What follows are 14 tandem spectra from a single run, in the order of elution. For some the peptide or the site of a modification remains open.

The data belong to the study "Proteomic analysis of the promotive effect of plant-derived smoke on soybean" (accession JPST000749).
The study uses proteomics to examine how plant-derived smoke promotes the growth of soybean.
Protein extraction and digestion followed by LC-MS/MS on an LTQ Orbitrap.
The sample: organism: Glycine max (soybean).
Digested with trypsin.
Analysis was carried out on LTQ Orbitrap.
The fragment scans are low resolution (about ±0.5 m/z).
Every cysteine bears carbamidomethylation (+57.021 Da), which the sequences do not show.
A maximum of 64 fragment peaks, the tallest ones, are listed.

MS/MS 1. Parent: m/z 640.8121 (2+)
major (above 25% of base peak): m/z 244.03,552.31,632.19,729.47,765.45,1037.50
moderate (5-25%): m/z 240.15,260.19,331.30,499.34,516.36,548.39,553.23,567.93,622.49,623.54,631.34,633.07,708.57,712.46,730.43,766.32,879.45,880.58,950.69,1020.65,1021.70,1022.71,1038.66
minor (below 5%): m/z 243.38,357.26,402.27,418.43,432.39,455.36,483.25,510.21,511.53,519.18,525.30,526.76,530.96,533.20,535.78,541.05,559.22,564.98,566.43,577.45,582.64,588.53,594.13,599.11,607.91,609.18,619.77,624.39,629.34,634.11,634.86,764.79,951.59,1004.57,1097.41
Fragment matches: 244.03: y2, 552.31: y5, 708.57: y6, 765.45: y7, 879.45: y8, 950.69: y9, 1021.70: y10, 511.53: y10++, 260.19: b2, 331.30: b3, 402.27: b4, 516.36: b5, 729.47: b7, 1037.50: b10, 567.93: b11++, 1004.57: y10-NH3, 499.34: b5-NH3, 712.46: b7-NH3, 1020.65: b10-NH3, 632.19: parent-H2O++, 553.23: y5 isotope, 730.43: b7 isotope, 766.32: y7 isotope, 880.58: y8 isotope, 951.59: y9 isotope, 1022.71: y10 isotope, 1038.66: b10 isotope
Sequence: VCAANGRPPNPQ [0.99]
Theoretical neutral mass: 1279.6092 Da
Precursor error: +0.4 ppm
Cleavages seen: 8 of 11
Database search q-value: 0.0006
Order not fixed by the main ion series: V1-C2, P8-N10

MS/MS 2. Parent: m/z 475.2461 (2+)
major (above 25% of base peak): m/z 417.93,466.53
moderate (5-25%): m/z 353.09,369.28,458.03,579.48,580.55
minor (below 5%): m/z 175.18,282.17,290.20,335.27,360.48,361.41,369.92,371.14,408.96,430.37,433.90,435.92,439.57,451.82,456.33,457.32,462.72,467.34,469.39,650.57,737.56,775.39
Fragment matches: 175.18: y1, 579.48: y5, 290.20: y5++, 650.57: y6, 737.56: y7, 369.28: y7++, 417.93: y8++, 371.14: b4, 775.39: b8, 282.17: b3-H2O, 353.09: b4-H2O, 466.53: parent-H2O++, 580.55: y5 isotope
Sequence: DPSAPHGLR [0.98]
Theoretical neutral mass: 948.4777 Da
Precursor error: -0.1 ppm
Cleavages seen: 5 of 8
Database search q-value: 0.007
Order not fixed by the main ion series: P5-L8

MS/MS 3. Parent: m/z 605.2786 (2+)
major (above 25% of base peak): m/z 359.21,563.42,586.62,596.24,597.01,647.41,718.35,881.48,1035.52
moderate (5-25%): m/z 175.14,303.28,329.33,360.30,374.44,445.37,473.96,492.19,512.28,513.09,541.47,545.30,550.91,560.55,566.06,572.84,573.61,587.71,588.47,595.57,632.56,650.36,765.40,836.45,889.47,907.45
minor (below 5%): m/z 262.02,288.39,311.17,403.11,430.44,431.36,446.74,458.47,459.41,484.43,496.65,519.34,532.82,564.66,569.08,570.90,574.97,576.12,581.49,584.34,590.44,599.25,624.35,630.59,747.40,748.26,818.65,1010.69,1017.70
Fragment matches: 175.14: y1, 303.28: y2, 374.44: y3, 445.37: y4, 560.55: y5, 647.41: y6, 718.35: y7, 881.48: y8, 541.47: y10++, 329.33: b4, 492.19: b5, 563.42: b6, 650.36: b7, 765.40: b8, 836.45: b9, 907.45: b10, 1035.52: b11, 311.17: b4-H2O, 545.30: b6-H2O, 747.40: b8-H2O, 889.47: b10-H2O, 596.24: parent-H2O++
Sequence: GAAEYASDAAQR [0.99]
Theoretical neutral mass: 1208.5422 Da
Precursor error: +0.4 ppm
Cleavages seen: 9 of 11
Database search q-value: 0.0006
Order not fixed by the main ion series: G1-A2, A3-E4

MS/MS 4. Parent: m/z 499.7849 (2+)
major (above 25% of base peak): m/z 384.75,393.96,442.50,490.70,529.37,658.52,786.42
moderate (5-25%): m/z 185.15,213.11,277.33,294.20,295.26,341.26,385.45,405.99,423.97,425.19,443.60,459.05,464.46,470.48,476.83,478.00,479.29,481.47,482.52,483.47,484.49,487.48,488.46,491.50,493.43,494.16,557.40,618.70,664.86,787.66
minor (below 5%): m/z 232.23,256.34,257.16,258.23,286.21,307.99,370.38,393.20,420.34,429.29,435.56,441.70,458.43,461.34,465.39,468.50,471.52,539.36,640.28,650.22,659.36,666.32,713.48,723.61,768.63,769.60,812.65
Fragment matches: 232.23: y2, 442.50: y4, 529.37: y5, 658.52: y6, 786.42: y7, 393.96: y7++, 213.11: b2, 341.26: b3, 470.48: b4, 557.40: b5, 539.36: b5-H2O, 185.15: a2, 490.70: parent-H2O++, 443.60: y4 isotope, 471.52: b4 isotope, 659.36: y6 isotope
Sequence: IVQESPLGR [0.99]
Theoretical neutral mass: 997.5556 Da
Precursor error: -0.4 ppm
Cleavages seen: 5 of 8
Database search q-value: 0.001
Order not fixed by the main ion series: I1-V2, P6-L7, G8-R9

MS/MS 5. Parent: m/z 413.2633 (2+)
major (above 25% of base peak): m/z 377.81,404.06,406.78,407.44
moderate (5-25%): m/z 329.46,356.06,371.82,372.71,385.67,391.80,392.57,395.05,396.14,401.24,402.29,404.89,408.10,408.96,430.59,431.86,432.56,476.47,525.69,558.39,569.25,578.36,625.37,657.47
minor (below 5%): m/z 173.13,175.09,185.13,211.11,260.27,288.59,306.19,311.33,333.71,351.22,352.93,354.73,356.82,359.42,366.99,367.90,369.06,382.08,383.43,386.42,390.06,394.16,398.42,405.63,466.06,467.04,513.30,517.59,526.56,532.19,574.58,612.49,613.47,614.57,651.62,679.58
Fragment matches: 260.27: y2, 359.42: y3, 558.39: y5, 657.47: y6, 377.81: y7++, 679.58: b7, 404.06: parent-H2O++
Sequence: APVQAVIK [0.98]
Theoretical neutral mass: 824.5120 Da
Precursor error: +0.1 ppm
Cleavages seen: 6 of 7
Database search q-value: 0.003
Order not fixed by the main ion series: Q4-A5

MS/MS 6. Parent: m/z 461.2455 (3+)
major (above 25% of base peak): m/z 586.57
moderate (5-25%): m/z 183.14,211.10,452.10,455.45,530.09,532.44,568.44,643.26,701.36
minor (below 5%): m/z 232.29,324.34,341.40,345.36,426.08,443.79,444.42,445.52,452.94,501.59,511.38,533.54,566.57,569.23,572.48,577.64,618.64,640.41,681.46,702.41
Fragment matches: 511.38: y5, 568.44: y6, 681.46: y7, 341.40: y7++, 566.57: y11++, 701.36: b6, 618.64: b12++, 702.41: b6 isotope
Sequence: HITGYELGGHAVK [0.90]
Theoretical neutral mass: 1380.7150 Da
Precursor error: -0.2 ppm
Cleavages seen: 5 of 12
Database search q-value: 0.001
Order not fixed by the main ion series: H1-I2, T3-E6, G9-V12

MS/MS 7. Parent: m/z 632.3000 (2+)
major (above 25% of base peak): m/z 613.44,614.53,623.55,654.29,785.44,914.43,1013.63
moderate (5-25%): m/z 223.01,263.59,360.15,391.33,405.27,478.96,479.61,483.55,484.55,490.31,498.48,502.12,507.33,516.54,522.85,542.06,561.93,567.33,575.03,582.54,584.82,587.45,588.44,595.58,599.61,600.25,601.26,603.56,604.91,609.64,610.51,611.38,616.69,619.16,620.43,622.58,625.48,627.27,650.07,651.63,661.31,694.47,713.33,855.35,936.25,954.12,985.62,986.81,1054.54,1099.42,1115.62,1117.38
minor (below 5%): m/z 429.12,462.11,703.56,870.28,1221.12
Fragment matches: 567.33: y5, 654.29: y6, 785.44: y7, 914.43: y8, 1013.63: y9, 507.33: y9++, 610.51: b5, 855.35: b8, 1117.38: b10, 391.33: y3-H2O, 498.48: y9-H2O++, 1099.42: b10-H2O, 223.01: a2, 623.55: parent-H2O++, 611.38: b5 isotope
Sequence: YSVEMSSAVYK [0.99]
Theoretical neutral mass: 1262.5853 Da
Precursor error: +0.1 ppm
Cleavages seen: 7 of 10
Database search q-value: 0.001
Order not fixed by the main ion series: Y1-S2, S7-A8, V9-Y10

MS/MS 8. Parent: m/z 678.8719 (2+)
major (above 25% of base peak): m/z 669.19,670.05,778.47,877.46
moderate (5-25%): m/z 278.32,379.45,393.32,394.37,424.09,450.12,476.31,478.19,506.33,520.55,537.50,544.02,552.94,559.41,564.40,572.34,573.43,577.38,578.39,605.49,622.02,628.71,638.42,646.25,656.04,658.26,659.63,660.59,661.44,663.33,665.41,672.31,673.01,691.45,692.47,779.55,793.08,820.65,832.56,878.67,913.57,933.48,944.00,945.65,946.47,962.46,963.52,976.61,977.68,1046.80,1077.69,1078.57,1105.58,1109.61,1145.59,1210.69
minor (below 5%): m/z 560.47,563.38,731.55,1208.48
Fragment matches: 476.31: y4, 605.49: y5, 933.48: y8, 1145.59: y10, 573.43: y10++, 622.02: y11++, 537.50: b5, 665.41: b6, 1109.61: b10, 1210.69: b11, 670.05: parent-H2O++
Sequence: NPVILQSEDLTK [0.99]
Theoretical neutral mass: 1355.7296 Da
Precursor error: -0.3 ppm
Cleavages seen: 9 of 11
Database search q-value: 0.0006
Order not fixed by the main ion series: V3-I4, D9-L10

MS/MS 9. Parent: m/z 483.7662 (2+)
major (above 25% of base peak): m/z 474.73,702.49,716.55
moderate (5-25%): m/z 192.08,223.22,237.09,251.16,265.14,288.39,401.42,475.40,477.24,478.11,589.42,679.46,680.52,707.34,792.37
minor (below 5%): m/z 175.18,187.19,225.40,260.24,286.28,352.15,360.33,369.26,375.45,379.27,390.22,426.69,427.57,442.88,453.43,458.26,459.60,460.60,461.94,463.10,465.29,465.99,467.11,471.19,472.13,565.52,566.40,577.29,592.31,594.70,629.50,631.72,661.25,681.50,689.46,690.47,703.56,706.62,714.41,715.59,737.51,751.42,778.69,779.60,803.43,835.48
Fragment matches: 175.18: y1, 288.39: y2, 401.42: y3, 629.50: y5, 716.55: y6, 251.16: b2, 566.40: b5, 679.46: b6, 223.22: a2, 474.73: parent-H2O++
Sequence: SYSDLLIR [0.70]

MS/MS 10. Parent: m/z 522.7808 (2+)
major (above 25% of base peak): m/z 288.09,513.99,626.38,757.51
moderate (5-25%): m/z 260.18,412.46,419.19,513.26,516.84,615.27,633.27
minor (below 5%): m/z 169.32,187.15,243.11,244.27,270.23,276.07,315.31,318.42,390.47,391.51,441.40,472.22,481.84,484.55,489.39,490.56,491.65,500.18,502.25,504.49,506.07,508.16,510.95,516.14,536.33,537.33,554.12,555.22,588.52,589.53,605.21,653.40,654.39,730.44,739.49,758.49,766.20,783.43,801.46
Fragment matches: 244.27: y2, 412.46: y4, 626.38: y6, 757.51: y7, 472.22: y8++, 288.09: b2, 419.19: b3, 633.27: b5, 801.46: b7, 739.49: y7-H2O, 502.25: b4-H2O, 615.27: b5-H2O, 260.18: a2, 513.99: parent-H2O++, 758.49: y7 isotope
Sequence: TWMTIPAPK [0.99]
Theoretical neutral mass: 1043.5474 Da
Precursor error: -0.3 ppm
Cleavages seen: 5 of 8
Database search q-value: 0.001
Order not fixed by the main ion series: T4-I5, P6-A7, P8-K9

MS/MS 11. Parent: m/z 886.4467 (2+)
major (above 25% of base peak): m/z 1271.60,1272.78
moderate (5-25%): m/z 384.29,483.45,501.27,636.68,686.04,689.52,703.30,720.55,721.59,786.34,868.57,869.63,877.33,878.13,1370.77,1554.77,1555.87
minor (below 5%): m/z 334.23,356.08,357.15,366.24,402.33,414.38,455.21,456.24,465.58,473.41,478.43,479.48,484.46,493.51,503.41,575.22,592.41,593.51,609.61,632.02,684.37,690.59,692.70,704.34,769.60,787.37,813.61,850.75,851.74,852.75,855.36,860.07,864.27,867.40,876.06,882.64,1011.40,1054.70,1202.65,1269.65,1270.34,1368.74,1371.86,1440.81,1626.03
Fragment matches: 769.60: y7, 1271.60: y11, 636.68: y11++, 1370.77: y12, 686.04: y12++, 786.34: y14++, 402.33: b4, 501.27: b5, 720.55: b13++, 1554.77: b14, 384.29: b4-H2O, 483.45: b5-H2O, 473.41: a5, 877.33: parent-H2O++, 1272.78: y11 isotope, 1371.86: y12 isotope, 1555.87: b14 isotope
Sequence: SNSLVPYELHEVADAK [0.99]
Theoretical neutral mass: 1770.8788 Da
Precursor error: +0.0 ppm
Cleavages seen: 6 of 15
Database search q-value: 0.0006
Order not fixed by the main ion series: S1-N2, S3-L4, P6-L9, H10-A13, A15-K16

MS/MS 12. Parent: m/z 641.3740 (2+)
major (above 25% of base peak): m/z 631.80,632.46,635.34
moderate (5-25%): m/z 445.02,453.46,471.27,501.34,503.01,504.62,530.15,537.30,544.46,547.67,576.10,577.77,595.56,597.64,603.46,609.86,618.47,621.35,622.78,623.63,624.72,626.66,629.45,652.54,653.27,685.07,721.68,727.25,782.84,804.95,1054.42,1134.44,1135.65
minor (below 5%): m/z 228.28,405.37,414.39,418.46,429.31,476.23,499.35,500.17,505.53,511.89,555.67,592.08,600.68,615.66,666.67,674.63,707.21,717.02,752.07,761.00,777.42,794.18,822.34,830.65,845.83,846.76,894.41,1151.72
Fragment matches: none made
Sequence: unknown

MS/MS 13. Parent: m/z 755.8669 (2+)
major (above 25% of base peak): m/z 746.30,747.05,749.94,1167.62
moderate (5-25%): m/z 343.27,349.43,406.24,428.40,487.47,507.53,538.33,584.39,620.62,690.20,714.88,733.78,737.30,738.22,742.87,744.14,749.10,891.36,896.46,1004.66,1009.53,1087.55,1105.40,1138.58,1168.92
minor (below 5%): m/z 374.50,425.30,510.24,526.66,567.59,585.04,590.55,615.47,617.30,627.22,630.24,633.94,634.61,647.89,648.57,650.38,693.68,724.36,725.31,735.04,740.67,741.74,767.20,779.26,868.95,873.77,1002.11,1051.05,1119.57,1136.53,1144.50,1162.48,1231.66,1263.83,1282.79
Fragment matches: 406.24: y4, 507.53: y5, 896.46: y8, 1009.53: y9, 1138.58: y10, 615.47: b6, 744.14: b7, 891.36: b8, 1004.66: b9, 1105.40: b10, 1162.48: b11, 1087.55: b10-H2O, 1144.50: b11-H2O, 1231.66: b12-H2O
Sequence: VSDAELEFLTGSDK [0.99]
Theoretical neutral mass: 1509.7199 Da
Precursor error: -0.4 ppm
Cleavages seen: 8 of 13
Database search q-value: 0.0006
Order not fixed by the main ion series: V1-A4, S12-K14

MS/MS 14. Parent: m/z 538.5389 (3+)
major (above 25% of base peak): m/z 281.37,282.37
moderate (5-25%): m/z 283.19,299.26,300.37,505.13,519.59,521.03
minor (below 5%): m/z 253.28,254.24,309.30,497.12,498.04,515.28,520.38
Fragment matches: none made
Sequence: no confident match